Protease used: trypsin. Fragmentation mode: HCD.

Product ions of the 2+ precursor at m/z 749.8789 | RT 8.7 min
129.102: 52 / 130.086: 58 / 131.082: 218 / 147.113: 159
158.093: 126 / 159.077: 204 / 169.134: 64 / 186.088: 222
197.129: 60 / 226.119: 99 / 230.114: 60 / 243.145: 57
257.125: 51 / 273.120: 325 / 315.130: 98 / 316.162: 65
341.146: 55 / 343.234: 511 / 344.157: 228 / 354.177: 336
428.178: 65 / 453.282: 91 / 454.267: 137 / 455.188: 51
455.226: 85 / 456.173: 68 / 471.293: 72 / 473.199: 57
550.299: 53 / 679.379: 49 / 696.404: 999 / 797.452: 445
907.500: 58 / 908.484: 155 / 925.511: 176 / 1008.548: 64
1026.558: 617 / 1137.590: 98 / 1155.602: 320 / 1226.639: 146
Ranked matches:
1. SANAETQTPQQPVK (very strong, 99%)
Modified residues: none | Intensity explained: 97% | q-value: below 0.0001
Peak identities: 129.102 [y1-H2O]; 130.086 [y1-NH3]; 131.082 [a2]; 147.113 [y1]; 158.093 [internal-AN-CO]; 159.077 [b2]; 169.134 [internal-PV-CO]; 186.088 [internal-AN]; 197.129 [internal-PV]; 226.119 [internal-PQ]; 230.114 [internal-TQ]; 257.125 [internal-QQ]; 273.120 [b3]; 315.130 [internal-NAE]; 316.162 [a4]; 343.234 [y3]; 344.157 [b4]; 354.177 [internal-PQQ]; 453.282 [y4-H2O]; 454.267 [y4-NH3]; 455.188 [b5-H2O]; 455.226 [internal-QTPQ]; 456.173 [b5-NH3]; 471.293 [y4]; 473.199 [b5]; 550.299 [internal-PQQPV]; 679.379 [y6-NH3]; 696.404 [y6]; 797.452 [y7]; 907.500 [y8-H2O]; 908.484 [y8-NH3]; 925.511 [y8]; 1008.548 [y9-H2O]; 1026.558 [y9]; 1137.590 [y10-H2O]; 1155.602 [y10]; 1226.639 [y11]